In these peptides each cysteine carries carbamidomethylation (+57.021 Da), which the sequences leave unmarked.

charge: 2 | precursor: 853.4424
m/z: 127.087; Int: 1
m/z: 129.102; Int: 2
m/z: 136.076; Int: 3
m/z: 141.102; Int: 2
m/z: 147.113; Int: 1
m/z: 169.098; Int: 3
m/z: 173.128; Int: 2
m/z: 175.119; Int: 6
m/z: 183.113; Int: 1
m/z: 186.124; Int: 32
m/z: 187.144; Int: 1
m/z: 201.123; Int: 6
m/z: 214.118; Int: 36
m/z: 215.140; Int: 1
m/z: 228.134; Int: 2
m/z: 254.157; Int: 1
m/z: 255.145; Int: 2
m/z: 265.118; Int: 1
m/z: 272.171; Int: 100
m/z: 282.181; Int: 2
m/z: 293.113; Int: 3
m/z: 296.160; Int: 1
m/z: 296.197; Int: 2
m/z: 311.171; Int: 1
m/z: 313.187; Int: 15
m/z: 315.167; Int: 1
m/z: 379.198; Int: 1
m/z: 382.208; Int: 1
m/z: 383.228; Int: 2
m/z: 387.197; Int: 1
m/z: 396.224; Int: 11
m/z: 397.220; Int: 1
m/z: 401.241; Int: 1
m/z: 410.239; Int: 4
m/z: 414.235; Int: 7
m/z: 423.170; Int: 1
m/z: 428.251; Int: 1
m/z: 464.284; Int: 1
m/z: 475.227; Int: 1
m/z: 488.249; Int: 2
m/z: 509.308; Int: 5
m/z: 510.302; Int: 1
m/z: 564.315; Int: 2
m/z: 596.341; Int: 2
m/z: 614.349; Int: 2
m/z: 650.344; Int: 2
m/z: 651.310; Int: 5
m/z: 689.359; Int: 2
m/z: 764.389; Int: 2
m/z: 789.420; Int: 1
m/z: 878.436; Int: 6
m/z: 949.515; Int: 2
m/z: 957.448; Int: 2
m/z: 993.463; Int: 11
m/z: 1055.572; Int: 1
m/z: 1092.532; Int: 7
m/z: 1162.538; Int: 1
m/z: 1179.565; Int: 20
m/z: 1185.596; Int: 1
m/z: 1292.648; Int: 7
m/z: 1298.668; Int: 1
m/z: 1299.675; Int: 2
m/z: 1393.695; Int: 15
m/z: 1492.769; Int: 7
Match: NVVTLSVDNLYTDPR - near certain, 99%
Theoretical neutral mass: 1704.8683 Da
Error: +1.2 ppm
Matched intensity: 86%
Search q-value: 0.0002
Protein match: Laminin G domain-containing protein (PSYICH_LOCUS15766, A0A9P0GJJ8)
Position in protein: 840-854
Protein's organism: Psylliodes chrysocephalus
Neutral mass: 1704.870 Da
Order not fixed by the main ion series: N1-V2
Peaks accounted for:
immonium Y 136.076
internal-VT-CO 173.128
y1+ 175.119
internal-VT-H2O 183.113
a2+ 186.124
internal-TL-CO 187.144
internal-VT 201.123
b2+ 214.118
internal-TL 215.140
internal-NL 228.134
y2-NH3+ 255.145
internal-YT 265.118
y2+ 272.171
b3-NH3+ 296.160
b3+ 313.187
y3+ 387.197
b4-H2O+ 396.224
internal-VTLS 401.241
b4+ 414.235
y4+ 488.249
b5-H2O+ 509.308
b6-H2O+ 596.341
b6+ 614.349
y5+ 651.310
y6+ 764.389
y7+ 878.436
y8+ 993.463
b10+ 1055.572
y9+ 1092.532
y10-NH3+ 1162.538
y10+ 1179.565
y11+ 1292.648
y12+ 1393.695
y13+ 1492.769

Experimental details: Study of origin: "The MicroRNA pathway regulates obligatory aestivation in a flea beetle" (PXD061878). The biological material was derived from Psylliodes chrysocephalus. Experimental condition: material: whole body, adult females (pool of 4). The peptides result from digestion with trypsin. Spectra were acquired by HCD fragmentation; the instrument was Q Exactive.